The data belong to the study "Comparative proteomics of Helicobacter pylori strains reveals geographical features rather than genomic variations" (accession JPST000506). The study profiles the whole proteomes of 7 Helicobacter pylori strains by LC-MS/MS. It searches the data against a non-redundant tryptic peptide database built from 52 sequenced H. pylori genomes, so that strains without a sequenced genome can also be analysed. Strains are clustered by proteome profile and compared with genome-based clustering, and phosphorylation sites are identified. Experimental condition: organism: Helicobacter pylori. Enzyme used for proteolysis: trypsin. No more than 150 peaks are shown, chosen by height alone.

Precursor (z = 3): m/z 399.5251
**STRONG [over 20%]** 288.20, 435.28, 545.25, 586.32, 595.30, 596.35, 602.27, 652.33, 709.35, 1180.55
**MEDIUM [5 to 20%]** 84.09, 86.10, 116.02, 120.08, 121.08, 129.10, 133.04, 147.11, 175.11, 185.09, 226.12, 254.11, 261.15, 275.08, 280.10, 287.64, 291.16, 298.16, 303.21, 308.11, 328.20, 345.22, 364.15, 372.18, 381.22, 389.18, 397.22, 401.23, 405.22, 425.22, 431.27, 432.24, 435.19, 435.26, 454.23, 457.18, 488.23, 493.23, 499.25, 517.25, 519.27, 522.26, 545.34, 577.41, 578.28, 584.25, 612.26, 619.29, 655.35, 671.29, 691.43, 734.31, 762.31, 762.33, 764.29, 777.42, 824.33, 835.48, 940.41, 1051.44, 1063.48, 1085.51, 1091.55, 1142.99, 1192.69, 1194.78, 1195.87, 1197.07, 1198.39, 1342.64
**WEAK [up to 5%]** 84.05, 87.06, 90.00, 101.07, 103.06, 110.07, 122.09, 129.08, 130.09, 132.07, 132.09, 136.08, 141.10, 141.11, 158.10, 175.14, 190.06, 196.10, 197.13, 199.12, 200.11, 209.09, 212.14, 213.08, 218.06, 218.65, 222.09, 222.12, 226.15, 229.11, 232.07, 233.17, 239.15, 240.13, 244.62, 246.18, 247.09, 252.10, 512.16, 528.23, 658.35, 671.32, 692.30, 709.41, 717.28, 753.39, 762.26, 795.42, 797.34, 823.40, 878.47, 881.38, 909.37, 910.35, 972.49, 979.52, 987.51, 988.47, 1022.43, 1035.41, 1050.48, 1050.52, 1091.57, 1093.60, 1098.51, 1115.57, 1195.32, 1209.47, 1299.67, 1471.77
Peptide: KQAC[Carbamidomethyl]GGC[Carbamidomethyl]FIR (firm, 99%)
Mods: carbamidomethylation on C4 and carbamidomethylation on C7; Formula: C49H81N17O14S2; Precursor error: -4.6 ppm; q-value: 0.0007; Precursor neutral mass: 1195.553 Da; Stretches of unproven order: K1-Q2
Peaks accounted for:
- 101.07: imm. Q
- 120.08: b2-H2O^2
- 129.08: b2^2
- 133.04: imm. C(cam)
- 158.10: y1-NH3
- 175.11: y1
- 190.06: internal C[Carbamidomethyl]G-CO
- 200.11: internal QA
- 218.06: internal C[Carbamidomethyl]G
- 232.07: internal AC[Carbamidomethyl]
- 239.15: b2-H2O
- 240.13: b2-NH3
- 244.62: b4^2
- 275.08: internal C[Carbamidomethyl]GG
- 288.20: y2
- 298.16: y4^2
- 308.11: internal C[Carbamidomethyl]F
- 328.20: b3
- 435.19: y7^2
- 435.28: y3
- 488.23: b4
- 528.23: b5-NH3
- 545.25: b5
- 578.28: y4-NH3
- 584.25: b6-H2O
- 595.30: y4
- 602.27: b6
- 652.33: y5
- 692.30: y6-NH3
- 709.35: y6
- 734.31: a7
- 762.31: b7
- 881.38: a8
- 909.37: b8
- 940.41: y8
- 1022.43: b9
- 1051.44: y9-NH3